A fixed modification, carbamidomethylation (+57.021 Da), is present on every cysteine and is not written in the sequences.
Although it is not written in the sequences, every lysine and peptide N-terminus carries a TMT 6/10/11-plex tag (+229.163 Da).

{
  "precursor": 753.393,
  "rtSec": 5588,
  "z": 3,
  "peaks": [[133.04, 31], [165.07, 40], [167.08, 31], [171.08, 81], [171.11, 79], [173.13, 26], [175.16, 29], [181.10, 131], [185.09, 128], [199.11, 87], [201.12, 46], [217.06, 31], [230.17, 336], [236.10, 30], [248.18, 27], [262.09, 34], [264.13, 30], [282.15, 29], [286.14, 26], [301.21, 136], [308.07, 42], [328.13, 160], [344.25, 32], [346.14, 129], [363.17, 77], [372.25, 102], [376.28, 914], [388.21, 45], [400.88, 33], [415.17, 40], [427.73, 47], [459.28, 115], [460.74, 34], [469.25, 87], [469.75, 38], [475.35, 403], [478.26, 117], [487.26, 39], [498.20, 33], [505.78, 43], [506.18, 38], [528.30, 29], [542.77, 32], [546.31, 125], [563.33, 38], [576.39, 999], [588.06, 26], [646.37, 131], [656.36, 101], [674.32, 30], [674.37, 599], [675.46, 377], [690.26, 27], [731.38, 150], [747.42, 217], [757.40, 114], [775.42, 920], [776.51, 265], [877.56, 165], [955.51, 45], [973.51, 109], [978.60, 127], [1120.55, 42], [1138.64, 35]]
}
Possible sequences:
1) AASSQTPTM[+15.9949]CTTTVTVK (0.90)
Mods: oxidation on M9
Formula: C88[13C]8H166N22[15N]2O33S2
Theoretical neutral mass: 2257.1700 Da
Intensity explained: 84%
Measured neutral mass: 2257.157 Da
Residues whose order the peaks leave open: P7-T8
Marked peaks: imm. C(cam) = 133.04; int. TP-CO = 171.11; int. TV-CO = 173.13; int. TP-H2O = 181.10; int. TP = 199.11; int. TV = 201.12; intact tag = 230.17; int. CT = 262.09; b1 = 301.21; int. M[+15.9949]C = 308.07; int. PTM[+15.9949]-H2O = 328.13; a2 = 344.25; int. PTM[+15.9949] = 346.14; b2 = 372.25; y1 = 376.28; b3 = 459.28; y2 = 475.35; int. PTM[+15.9949]C = 506.18; b4-H2O = 528.30; b4 = 546.31; y3 = 576.39; a5 = 646.37; b5-H2O = 656.36; b5 = 674.37; y4 = 675.46; a6 = 747.42; b6-H2O = 757.40; b6 = 775.42; y5 = 776.51; y6 = 877.56; b8-H2O = 955.51; b8 = 973.51; y7 = 978.60; b9 = 1120.55; y8 = 1138.64

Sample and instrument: Peptides were generated by digestion with trypsin. The mass spectrometer used for acquisition was Q Exactive HF.